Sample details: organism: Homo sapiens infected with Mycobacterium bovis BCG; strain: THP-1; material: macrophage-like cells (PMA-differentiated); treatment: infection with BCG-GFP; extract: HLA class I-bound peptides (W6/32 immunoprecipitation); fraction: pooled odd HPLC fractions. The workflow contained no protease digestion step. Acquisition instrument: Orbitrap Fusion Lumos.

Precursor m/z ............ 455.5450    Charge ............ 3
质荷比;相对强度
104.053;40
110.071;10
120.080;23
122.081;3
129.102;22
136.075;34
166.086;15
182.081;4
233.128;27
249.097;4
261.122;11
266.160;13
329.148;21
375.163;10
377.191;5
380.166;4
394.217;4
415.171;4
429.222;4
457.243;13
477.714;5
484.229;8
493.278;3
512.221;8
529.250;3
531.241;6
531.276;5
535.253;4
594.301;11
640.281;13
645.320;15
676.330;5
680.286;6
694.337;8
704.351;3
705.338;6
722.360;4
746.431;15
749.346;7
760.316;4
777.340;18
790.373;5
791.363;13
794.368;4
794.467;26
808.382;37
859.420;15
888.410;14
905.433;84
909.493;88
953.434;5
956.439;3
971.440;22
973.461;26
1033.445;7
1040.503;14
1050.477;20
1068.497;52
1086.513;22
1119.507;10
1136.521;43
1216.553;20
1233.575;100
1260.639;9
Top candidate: MPYNHQHKYF (secure)
Mods: none | Elemental formula: C64H85N17O15S | Explained intensity: 44% | Protein match: Acyl-CoA (8-3)-desaturase (FADS1, O60427) | Residues the ladder does not order: none
Fragment assignments:
  1233.575 y9
  1136.521 y8
  104.053 imm M
  136.075 imm Y
  973.461 y7
  120.080 imm F
  329.148 y2
  1216.553 y9-NH3
  777.340 int(PYNHQH)
  166.086 y1
  859.420 y6
  640.281 int(PYNHQ)
  457.243 y3
  594.301 y4
  1119.507 y8-NH3
  375.163 int(PYN)
  110.071 imm H
  512.221 int(PYNH)
  705.338 y5-NH3
  531.276 int(HQHK)
  722.360 y5
  415.171 int(YNH)
  380.166 int(NHQ)
  429.222 int(HKY)
  394.217 int(QHK)
  956.439 y7-NH3